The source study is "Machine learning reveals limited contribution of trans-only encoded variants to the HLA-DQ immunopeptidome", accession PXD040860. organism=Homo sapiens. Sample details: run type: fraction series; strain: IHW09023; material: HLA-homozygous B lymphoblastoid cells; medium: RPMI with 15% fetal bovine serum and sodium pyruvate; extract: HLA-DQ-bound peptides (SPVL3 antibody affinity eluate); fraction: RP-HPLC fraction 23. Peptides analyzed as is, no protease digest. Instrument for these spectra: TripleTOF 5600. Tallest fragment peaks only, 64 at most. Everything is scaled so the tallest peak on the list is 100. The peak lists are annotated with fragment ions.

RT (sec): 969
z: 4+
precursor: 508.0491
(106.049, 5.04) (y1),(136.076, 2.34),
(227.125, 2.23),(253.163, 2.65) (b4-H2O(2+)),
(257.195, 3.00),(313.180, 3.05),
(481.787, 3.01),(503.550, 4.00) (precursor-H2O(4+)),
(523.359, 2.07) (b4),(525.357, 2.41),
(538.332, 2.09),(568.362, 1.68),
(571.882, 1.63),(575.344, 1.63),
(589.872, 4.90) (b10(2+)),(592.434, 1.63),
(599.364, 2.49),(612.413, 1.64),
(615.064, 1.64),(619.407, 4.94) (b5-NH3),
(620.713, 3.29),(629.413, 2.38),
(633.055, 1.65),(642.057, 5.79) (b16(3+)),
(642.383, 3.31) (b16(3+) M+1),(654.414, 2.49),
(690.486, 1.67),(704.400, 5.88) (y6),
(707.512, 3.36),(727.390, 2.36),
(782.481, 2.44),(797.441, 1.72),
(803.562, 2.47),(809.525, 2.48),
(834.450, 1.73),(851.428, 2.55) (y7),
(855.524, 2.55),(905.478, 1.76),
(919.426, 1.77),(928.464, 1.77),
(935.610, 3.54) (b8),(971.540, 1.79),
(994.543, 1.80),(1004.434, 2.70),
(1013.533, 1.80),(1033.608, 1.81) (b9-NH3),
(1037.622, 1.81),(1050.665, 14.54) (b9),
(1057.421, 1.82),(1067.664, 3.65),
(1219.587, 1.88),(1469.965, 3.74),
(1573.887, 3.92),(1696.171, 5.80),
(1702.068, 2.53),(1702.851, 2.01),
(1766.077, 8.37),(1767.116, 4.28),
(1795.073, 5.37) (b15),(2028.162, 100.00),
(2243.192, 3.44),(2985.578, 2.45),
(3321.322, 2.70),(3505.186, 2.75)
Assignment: RRPIIVISDKM[Oxidation]LRSLES [0.90]
Modified residues: oxidation on M11; Calculated mass: 2028.1514 Da; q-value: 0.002; Protein match: Tumor necrosis factor alpha-induced protein 3 (TNFAIP3, P21580); Position in protein: 204-220; Order not shown by the fragments: R1-I4, I5-S8, L12-L15